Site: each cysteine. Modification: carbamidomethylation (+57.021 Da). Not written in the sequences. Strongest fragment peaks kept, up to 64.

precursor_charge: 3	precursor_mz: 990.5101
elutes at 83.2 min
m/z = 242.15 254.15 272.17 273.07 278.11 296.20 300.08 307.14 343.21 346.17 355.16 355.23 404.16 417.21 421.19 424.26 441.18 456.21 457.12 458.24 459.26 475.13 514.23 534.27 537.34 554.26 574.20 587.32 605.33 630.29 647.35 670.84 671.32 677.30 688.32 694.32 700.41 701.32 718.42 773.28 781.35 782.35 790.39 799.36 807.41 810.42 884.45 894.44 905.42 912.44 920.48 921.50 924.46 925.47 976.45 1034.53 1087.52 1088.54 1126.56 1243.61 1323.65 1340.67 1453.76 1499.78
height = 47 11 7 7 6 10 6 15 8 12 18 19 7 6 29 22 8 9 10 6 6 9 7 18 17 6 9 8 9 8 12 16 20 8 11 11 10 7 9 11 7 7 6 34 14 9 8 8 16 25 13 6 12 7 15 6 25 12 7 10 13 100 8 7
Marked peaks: 242.15 -> b2 | 254.15 -> int(PGV) | 278.11 -> int(YN) | 307.14 -> y2 | 355.16 -> int(PAAD) | 355.23 -> b3 | 404.16 -> y3-NH3 | 417.21 -> int(PGVY) | 421.19 -> y3 | 441.18 -> int(YNY) | 456.21 -> int(PAADT) | 534.27 -> y4 | 554.26 -> int(YNYL) | 587.32 -> b5-H2O | 605.33 -> b5 | 647.35 -> y5 | 670.84 -> y11 2+ | 694.32 -> int(PGVYNY) | 700.41 -> b6-H2O | 718.42 -> b6 | 810.42 -> y6 | 924.46 -> y7 | 1087.52 -> y8 | 1126.56 -> y20 2+ | 1243.61 -> y10 | 1323.65 -> y11-NH3 | 1340.67 -> y11 | 1453.76 -> y12
Peptide matches:
1) LQLYSIPAADTSQQLPGVYNYLINCK (99%)
PTMs: only the fixed ones
Elemental formula: C134H209N33O41S
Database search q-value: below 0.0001
Protein's organism: Dreissena polymorpha
Precursor neutral mass: 2968.508 Da
Order not shown by the fragments: L1-Q2, Y4-S5, P7-Q14, G17-V18, C25-K26

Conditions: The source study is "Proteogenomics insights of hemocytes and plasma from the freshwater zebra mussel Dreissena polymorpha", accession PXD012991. Species: Dreissena polymorpha. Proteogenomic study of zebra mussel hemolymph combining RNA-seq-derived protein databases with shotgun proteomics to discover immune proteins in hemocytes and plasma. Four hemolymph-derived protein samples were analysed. Digest: trypsin. The measurements were made on Q Exactive.